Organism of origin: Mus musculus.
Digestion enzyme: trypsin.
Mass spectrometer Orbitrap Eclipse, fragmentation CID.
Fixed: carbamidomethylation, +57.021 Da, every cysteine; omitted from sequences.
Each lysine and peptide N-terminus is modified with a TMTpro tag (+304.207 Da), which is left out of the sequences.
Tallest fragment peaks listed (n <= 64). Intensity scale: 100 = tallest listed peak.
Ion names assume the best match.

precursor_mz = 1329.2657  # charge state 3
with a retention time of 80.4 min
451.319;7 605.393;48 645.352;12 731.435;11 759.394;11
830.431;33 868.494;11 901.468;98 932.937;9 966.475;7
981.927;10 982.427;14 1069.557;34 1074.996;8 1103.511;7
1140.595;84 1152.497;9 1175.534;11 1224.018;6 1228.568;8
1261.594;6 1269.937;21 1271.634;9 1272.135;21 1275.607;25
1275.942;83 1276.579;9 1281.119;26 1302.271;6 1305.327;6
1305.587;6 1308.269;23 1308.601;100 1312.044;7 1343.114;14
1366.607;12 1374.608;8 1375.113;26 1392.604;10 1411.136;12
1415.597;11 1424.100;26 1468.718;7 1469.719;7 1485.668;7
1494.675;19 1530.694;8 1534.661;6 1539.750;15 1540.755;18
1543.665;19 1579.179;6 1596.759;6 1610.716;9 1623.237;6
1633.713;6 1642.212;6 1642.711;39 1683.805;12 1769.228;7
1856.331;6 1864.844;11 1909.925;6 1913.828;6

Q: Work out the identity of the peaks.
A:
901.468 → b8
1140.595 → b11
605.393 → y3
1642.711 → y30++
1069.557 → b10
830.431 → b7
1540.755 → b15 13C
1539.750 → b15
982.427 → y14++ 13C
1683.805 → b17
645.352 → b4
868.494 → y6-H3PO4
759.394 → b6
731.435 → y5-H3PO4
981.927 → y14++
1610.716 → y30-CH4SO++
932.937 → y14-H3PO4++
1374.608 → y24-H3PO4++
1228.568 → y8
1469.719 → b14 13C
1468.718 → b14
451.319 → y1
966.475 → y6
1596.759 → b16
1579.179 → b30++
1642.212 → b32-H3PO4++
1224.018 → y20++
1534.661 → y27-NH3++
1633.713 → y30-H2O++

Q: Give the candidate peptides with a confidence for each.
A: GGPEGGAAPAAPCAAGSGPADTEM(ox)EEVFDHGS(ph)PGK
How sure: 0.99

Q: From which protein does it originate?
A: SWI/SNF-related matrix-associated actin-dependent regulator of chromatin subfamily A member 5 (Smarca5, Q91ZW3), residues 34 to 68.

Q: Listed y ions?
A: y1, y3, y6, y8, y14, y20 and y30.

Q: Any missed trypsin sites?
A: Zero.